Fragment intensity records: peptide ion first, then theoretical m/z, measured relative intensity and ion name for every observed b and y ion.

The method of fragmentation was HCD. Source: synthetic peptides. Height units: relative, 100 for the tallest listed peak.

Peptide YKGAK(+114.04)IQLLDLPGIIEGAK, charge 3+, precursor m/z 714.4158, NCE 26
275.17 2 y3
292.17 7 b2
392.73 38 y8 2+
404.21 3 y4
420.22 3 b4
449.27 6 y9 2+
452.26 8 b7 2+
508.80 18 b8 2+
517.30 3 y5
563.33 1 y11 2+
565.34 19 b9 2+
622.85 36 b10 2+
630.38 1 y6
662.36 4 b5
679.40 38 b11 2+
683.90 1 y13 2+
687.40 9 y7
727.92 2 b12 2+
740.44 1 y14 2+
756.43 1 b13 2+
775.45 9 b6
784.46 100 y8
812.97 1 b14 2+
897.54 11 y9
903.50 8 b7
925.54 4 y17 2+
1012.57 33 y10
1016.59 7 b8
1125.65 12 y11
1129.67 2 b9
1238.74 4 y12
1244.70 5 b10
1357.78 7 b11

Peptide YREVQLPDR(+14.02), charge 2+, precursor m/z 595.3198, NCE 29
189.13 100 y1
320.17 6 b2
401.21 18 y3
449.21 6 b3
514.30 9 y4
548.28 3 b4
642.36 12 y5
676.34 7 b5
741.43 13 y6
789.43 25 b6
870.47 25 y7
1001.51 94 b8

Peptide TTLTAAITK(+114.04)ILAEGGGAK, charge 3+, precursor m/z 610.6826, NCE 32
147.11 6 y1
203.10 38 b2
218.15 3 y2
275.17 4 y3
316.19 4 b3
332.19 6 y4
351.69 1 y8 2+
389.21 31 y5
417.23 6 b4
488.27 3 b5
518.26 32 y6
529.30 13 y10 2+
559.31 7 b6
579.83 28 y11 2+
589.29 95 y7
636.37 17 y12 2+
671.89 10 y13 2+
672.39 11 b7
702.38 100 y8
707.41 9 y14 2+
757.93 21 y15 2+
773.44 2 b8
814.47 13 y16 2+
815.46 63 y9
1015.58 3 b9
1057.60 21 y10
1128.66 2 b10
1158.65 43 y11
1271.73 11 y12
1342.77 5 y13
1413.81 3 y14

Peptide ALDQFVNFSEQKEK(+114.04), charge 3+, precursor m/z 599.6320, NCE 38
185.13 67 b2
261.16 3 y1
300.16 24 b3
428.21 16 b4
518.29 84 y3
575.28 25 b5
646.35 41 y4
674.35 8 b6
775.39 47 y5
788.39 6 b7
862.43 100 y6
863.43 38 y13 2+
1009.49 48 y7
1123.54 49 y8
1222.61 17 y9
1369.67 6 y10

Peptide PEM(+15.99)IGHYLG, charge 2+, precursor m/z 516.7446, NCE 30
189.12 17 y2
227.10 25 b2
341.15 79 b6 2+
352.19 7 y3
374.14 15 b3
422.69 100 b7 2+
479.23 19 b8 2+
487.22 4 b4
489.25 5 y4
544.24 4 b5
546.27 8 y5
659.35 6 y6
681.30 64 b6
806.39 14 y7
844.37 13 b7
935.43 9 y8

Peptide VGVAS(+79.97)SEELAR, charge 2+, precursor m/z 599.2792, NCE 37
157.10 100 b2
175.12 99 y1
246.16 34 y2
256.17 78 b3
359.24 60 y3
488.28 66 y4
617.33 46 y5
704.36 16 y6
871.36 17 y7

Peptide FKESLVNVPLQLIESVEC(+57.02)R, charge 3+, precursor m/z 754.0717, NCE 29
175.12 5 y1
276.17 5 b2
335.15 16 y2
405.21 3 b3
409.72 4 b7 2+
446.71 3 y7 2+
459.26 3 b8 2+
464.19 17 y3
492.25 1 b4
507.78 3 b9 2+
563.26 15 y4
567.28 2 y9 2+
605.33 6 b5
628.36 8 b11 2+
650.29 57 y5
672.35 20 y11 2+
684.90 10 b12 2+
704.40 12 b6
721.89 2 y12 2+
741.44 2 b13 2+
779.34 100 y6
818.44 14 b7
892.42 56 y7
917.51 30 b8
1005.50 35 y8
1014.56 2 b9
1127.65 7 b10
1133.56 14 y9
1246.65 4 y10
1255.70 8 b11
1343.70 12 y11
1368.79 6 b12